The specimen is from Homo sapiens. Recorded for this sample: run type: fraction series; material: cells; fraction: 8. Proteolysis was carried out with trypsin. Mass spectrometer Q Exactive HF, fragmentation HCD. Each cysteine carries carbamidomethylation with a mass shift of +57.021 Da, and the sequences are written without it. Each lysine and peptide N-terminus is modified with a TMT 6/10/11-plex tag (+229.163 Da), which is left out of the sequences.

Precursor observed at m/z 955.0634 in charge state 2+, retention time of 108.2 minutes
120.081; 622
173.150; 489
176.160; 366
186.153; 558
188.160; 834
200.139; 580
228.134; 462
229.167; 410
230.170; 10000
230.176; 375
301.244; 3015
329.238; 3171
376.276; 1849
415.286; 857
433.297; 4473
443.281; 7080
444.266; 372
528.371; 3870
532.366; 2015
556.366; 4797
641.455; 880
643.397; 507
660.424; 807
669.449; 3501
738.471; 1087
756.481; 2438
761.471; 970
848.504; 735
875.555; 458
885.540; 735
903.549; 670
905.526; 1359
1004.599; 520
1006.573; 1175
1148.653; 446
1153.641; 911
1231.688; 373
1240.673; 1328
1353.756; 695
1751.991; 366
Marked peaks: imm F (120.081), NL-28 internal (200.139), NL internal (228.134), intact tag (230.170), a1 (301.244), b1 (329.238), y1 (376.276), a2 (415.286), y2 (433.297), b2 (443.281), y7-18^2 (444.266), a3 (528.371), y3 (532.366), b3 (556.366), a4 (641.455), y4-17 (643.397), y4 (660.424), b4 (669.449), b5-18 (738.471), b5 (756.481), y5 (761.471), y6 (848.504), a6 (875.555), b6-18 (885.540), b6 (903.549), y7 (905.526), b7 (1004.599), y8 (1006.573), b9 (1148.653), y9 (1153.641), b10-18 (1231.688), y10 (1240.673), y11 (1353.756)
First choice: VNLLSFTGSTQVGK
Confidence in the match: 99%
Formula: C80[13C]8H147N19[15N]2O25
Mass error: +1.9 ppm
Share of listed intensity explained: 95%
Backbone bonds with an ion: 13 of 13
Protein's organism: Homo sapiens